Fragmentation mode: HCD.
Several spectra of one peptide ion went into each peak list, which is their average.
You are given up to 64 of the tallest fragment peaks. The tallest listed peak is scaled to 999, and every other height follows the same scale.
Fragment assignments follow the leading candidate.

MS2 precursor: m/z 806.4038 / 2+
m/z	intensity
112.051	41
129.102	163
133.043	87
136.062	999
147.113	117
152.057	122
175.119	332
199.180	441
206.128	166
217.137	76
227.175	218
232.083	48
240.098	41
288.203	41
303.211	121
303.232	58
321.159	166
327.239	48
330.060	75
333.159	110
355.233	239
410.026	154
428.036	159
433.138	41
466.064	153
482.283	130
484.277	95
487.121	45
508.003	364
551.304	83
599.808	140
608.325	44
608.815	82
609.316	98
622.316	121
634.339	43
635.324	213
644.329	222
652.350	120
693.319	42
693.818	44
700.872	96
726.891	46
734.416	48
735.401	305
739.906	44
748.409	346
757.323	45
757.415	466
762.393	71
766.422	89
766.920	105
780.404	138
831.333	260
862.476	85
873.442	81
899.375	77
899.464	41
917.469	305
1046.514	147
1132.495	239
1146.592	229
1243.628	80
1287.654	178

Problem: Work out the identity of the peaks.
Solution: 175.12 is y1+, 288.20 is y2+, 482.28 is y4+, 693.32 is y12++, 227.18 is b2+, 355.23 is b4+, 734.42 is b7+, 862.48 is b8+, 551.30 is y5-H3PO4+, 652.35 is y6-H3PO4+, 780.40 is y7-H3PO4+, 917.47 is y8-H3PO4+, 1046.51 is y9-H3PO4+, 608.82 is y11-H3PO4++, 1287.65 is y12-H3PO4+, 644.33 is y12-H3PO4++, 700.87 is y13-H3PO4++, 199.18 is a2+, 327.24 is a4+, 757.42 is p-H3PO4++, 609.32 is y11-H3PO4++ M+1, 693.82 is y12++ M+1

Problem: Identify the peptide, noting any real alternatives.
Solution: IIAGLEHQTS[Phospho]GHIR, fairly confident; alternatively IIAGLEHQT[Phospho]SGHIR, doubtful
These differ only in where the modification sits.

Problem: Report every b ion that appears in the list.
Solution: b2, b4, b7 and b8.